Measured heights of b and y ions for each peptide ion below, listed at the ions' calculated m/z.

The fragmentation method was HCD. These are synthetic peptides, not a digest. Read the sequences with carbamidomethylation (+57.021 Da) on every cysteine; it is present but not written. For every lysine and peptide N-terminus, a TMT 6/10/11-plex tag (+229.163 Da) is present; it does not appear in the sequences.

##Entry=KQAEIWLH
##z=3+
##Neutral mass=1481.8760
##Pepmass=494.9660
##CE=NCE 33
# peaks
156.08(100) (y_1+)
269.16(11) (y_2+)
294.22(2) (b_1++)
358.25(2) (b_2++)
393.77(3) (b_3++)
455.24(1) (y_3+)
458.29(75) (b_4++)
514.83(97) (b_5++)
587.43(1) (b_1+)
607.87(61) (b_6++)
664.41(20) (b_7++)
915.57(4) (b_4+)
1028.65(6) (b_5+)

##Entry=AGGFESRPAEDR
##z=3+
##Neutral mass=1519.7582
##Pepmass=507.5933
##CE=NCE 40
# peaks
120.08(31) (immonium F)
175.12(100) (y_1+)
290.15(44) (y_2+)
294.14(13) (y_5++)
301.21(10) (b_1+)
358.23(7) (b_2+)
372.19(2) (y_6++)
415.25(41) (b_3+)
415.71(42) (y_7++)
419.19(6) (y_3+)
467.75(11) (b_7++)
490.23(15) (y_4+)
551.80(4) (b_9++)
562.32(41) (b_4+)
582.28(2) (y_10++)
587.28(96) (y_5+)
610.79(8) (y_11++)
616.32(12) (b_10++)
673.83(18) (b_11++)
691.36(35) (b_5+)
778.39(7) (b_6+)

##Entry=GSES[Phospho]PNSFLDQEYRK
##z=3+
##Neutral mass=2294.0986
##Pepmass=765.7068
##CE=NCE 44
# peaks
266.69(3) (y_2++)
287.19(25) (b_1+)
348.22(27) (y_3++)
374.22(36) (b_2+)
376.28(100) (y_1+)
476.77(45) (y_5++)
503.27(42) (b_3+)
532.38(4) (y_2+)
534.29(6) (y_6++)
664.36(4) (y_8++)
695.44(9) (y_3+)
813.43(12) (y_11++)
952.54(9) (y_5+)
1067.57(8) (y_6+)
1180.65(4) (y_7+)